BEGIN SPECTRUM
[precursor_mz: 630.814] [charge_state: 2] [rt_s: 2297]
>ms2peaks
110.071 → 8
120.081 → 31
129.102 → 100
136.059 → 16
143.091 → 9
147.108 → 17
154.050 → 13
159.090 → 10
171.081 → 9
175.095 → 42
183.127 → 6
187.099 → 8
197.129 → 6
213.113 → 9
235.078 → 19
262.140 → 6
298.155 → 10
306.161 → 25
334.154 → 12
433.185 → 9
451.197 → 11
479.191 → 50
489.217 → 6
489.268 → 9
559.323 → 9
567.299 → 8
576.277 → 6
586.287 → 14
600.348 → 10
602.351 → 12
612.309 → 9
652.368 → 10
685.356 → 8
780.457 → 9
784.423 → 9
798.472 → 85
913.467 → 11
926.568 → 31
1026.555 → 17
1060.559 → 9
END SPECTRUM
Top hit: SM(ox)LEVVYFEK
P(correct): 0.99
PTMs: oxidation on M2
Calculated mass: 1259.6108 Da
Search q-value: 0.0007
Precursor neutral mass: 1259.613 Da
What each peak is:
m/z 129.102: y1-H2O
m/z 120.081: Imm-F
m/z 235.078: b2
m/z 1026.555: y8
m/z 586.287: y4
m/z 913.467: y7
m/z 784.423: y6
m/z 685.356: y5
m/z 576.277: b5

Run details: Proteins were cut into peptides with trypsin.